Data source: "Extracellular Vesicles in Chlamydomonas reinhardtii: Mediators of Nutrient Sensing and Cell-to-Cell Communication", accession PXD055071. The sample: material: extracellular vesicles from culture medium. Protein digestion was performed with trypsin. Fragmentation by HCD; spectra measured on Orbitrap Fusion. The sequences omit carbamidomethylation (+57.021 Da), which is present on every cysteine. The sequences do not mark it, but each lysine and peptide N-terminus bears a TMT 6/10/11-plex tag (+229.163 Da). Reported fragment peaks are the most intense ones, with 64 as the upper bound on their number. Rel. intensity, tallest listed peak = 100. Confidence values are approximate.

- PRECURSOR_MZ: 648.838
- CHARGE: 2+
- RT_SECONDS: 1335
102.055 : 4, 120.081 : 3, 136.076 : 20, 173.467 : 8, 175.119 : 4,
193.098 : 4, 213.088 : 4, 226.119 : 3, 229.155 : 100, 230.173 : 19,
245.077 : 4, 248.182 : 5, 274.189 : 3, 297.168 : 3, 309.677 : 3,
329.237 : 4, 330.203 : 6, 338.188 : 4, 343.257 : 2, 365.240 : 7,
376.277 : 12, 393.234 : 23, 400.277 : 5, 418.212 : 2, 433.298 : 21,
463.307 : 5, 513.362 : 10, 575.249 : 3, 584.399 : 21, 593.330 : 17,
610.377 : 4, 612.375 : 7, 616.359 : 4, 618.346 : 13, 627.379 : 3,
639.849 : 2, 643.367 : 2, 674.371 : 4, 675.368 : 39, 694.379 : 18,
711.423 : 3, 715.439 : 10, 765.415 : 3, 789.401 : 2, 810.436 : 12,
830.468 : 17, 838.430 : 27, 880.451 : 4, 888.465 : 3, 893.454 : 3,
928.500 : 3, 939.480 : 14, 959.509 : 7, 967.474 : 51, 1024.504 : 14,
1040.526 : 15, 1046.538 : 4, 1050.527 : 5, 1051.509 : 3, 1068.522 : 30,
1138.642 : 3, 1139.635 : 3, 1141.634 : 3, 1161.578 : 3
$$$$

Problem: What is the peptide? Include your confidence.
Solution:
  YPQGYETPL 99%

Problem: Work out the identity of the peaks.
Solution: 229.155 [y2+ +PL], 330.203 [y3+ +T], 393.234 [b1+ +Y], 618.346 [b3+ +PQ], 675.368 [b4+ +G], 838.430 [b5+ +Y], 967.474 [b6+ +E], 1068.522 [b7+ +T], 365.240 [a1+], 810.436 [a5+], 939.480 [a6+], 1040.526 [a7+], 226.119 [int PQ], 575.249 [int PQGYE], 102.055 [imm. E], 136.076 [imm. Y], 230.173 [cleaved tag]

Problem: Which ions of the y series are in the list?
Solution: y2 and y3.

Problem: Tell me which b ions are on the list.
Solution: b1, b3, b4, b5, b6 and b7.

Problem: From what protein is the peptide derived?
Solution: UDP-glucose 4-epimerase (CHLRE_04g214502v5, A8J9S9), residues 341 to 349 (other genes whose proteins hold it: 1).

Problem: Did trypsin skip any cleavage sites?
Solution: None.